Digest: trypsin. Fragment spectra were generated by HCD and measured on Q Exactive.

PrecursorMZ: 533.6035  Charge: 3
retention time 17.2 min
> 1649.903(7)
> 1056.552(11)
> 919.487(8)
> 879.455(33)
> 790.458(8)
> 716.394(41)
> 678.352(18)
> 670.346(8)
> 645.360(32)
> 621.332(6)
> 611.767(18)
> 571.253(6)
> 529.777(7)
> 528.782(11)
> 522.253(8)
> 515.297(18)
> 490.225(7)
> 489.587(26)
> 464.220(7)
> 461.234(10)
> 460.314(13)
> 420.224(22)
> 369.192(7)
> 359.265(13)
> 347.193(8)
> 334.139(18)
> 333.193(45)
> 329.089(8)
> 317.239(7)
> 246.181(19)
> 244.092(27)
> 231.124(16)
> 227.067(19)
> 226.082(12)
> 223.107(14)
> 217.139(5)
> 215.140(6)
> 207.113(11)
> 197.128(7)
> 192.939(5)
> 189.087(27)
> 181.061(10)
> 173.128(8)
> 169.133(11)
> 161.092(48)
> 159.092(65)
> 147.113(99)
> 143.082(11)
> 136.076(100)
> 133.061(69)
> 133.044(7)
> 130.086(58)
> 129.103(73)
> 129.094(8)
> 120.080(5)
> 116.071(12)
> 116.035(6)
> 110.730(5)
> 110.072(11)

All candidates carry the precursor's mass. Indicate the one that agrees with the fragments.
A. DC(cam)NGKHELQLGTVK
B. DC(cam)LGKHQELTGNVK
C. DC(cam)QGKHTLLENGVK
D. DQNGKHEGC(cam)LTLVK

D, DQNGKHEGC(cam)LTLVK.

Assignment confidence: very high, 99%
Peak assignments: H immonium at 110.072 | y1-H2O at 129.103 | y1-NH3 at 130.086 | C(cam) immonium at 133.044 | y1 at 147.113 | b2-H2O at 226.082 | b2-NH3 at 227.067 | b2 at 244.092 | y2 at 246.181 | y3 at 359.265 | y4 at 460.314 | y9²⁺ at 528.782 | b11-H2O²⁺ at 611.767 | y11²⁺ at 621.332 | y12²⁺ at 678.352 | y6-NH3 at 716.394 | y7 at 790.458 | y8 at 919.487 | y9 at 1056.552